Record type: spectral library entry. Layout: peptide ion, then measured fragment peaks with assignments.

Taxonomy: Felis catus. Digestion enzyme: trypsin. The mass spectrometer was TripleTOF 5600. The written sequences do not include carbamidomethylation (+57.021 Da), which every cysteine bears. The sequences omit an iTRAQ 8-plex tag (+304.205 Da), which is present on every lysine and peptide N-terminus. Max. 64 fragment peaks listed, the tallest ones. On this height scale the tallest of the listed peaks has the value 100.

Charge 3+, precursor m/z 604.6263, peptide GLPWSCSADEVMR
125.073	4	?
130.066	23	?
131.081	4	?
133.042	7	Imm-C(cam)
136.074	7	?
141.098	4	?
143.108	5	?
145.110	3	?
147.111	3	?
157.098	3	?
158.092	5	y1-17
159.092	10	Imm-W
174.071	3	?
175.118	22	y1
187.070	3	internal AD
201.122	4	?
201.182	7	?
203.183	4	?
205.188	6	?
219.195	4	?
221.193	3	?
245.074	7	internal DE
248.071	3	?
256.145	9	?
284.142	13	?
289.132	9	y2-17
305.211	6	cleaved tag
306.158	7	y2
310.140	4	?
316.112	3	internal ADE
362.230	89	b1
376.241	8	?
403.142	5	internal SADE
405.230	9	y3
434.133	3	internal CSAD
445.259	3	?
447.319	48	a2
451.311	9	?
463.278	8	?
475.315	100	b2
516.288	7	?
534.271	25	y4
614.380	3	?
631.321	7	?
643.364	3	?
649.292	9	y5
649.315	4	?
698.416	6	?
720.309	4	?
720.341	10	y6
730.463	3	?
758.440	5	b4
778.375	6	?
789.445	3	?
807.355	16	y7
807.386	12	?
827.482	3	b5-18
967.385	9	y8
967.410	9	?
1036.422	3	y9-18
1054.422	12	y9
1054.444	9	?
1055.406	7	?
1240.491	4	y10
Assignment confidence: 0.99